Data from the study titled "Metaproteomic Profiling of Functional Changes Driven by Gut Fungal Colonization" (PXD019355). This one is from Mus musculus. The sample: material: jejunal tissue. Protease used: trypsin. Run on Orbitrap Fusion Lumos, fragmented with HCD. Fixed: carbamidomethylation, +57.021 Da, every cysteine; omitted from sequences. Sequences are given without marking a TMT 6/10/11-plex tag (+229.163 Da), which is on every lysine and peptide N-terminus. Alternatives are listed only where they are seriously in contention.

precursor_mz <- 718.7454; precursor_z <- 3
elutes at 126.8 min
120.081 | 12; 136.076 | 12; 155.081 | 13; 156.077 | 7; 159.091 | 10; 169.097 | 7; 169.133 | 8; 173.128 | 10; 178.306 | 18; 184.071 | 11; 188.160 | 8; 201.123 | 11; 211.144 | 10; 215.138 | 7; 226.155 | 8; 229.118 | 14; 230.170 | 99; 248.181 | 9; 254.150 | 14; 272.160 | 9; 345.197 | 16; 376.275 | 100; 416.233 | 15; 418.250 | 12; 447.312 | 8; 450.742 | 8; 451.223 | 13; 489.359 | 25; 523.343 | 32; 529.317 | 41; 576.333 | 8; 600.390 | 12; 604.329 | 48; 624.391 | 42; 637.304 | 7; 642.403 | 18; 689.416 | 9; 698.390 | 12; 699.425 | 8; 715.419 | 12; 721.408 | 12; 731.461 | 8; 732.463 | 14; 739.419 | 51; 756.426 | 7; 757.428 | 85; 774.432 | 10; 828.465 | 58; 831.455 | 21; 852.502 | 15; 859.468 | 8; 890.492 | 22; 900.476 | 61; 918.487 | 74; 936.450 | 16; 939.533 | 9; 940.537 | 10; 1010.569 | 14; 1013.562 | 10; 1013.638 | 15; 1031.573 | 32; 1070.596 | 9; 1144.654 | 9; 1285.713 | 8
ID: STWIGGSILASLDTFK
Est. probability: 0.99
Modifications: only the fixed ones; Monoisotopic mass: 2153.2138 Da; Share of listed intensity explained: 59%; Cleavages seen: 13 of 15; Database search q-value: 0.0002; Peptide ends: one end was not made by the enzyme
Fragment matches:
- Imm-F, 120.081
- Imm-W, 159.091
- internal SI-CO, 173.128
- internal SI, 201.123
- internal LD, 229.118
- whole tag, 230.170
- internal LAS-H2O, 254.150
- internal LAS, 272.160
- y1, 376.275
- b2, 418.250
- y2, 523.343
- a3, 576.333
- b3, 604.329
- y3, 624.391
- y4-H2O, 721.408
- y4, 739.419
- b5-H2O, 756.426
- b5, 774.432
- b6, 831.455
- y5, 852.502
- a7, 890.492
- b7-H2O, 900.476
- b7, 918.487
- y6, 939.533
- y6 isotope, 940.537
- y7, 1010.569
- b8-H2O, 1013.562
- b8, 1031.573
- b9, 1144.654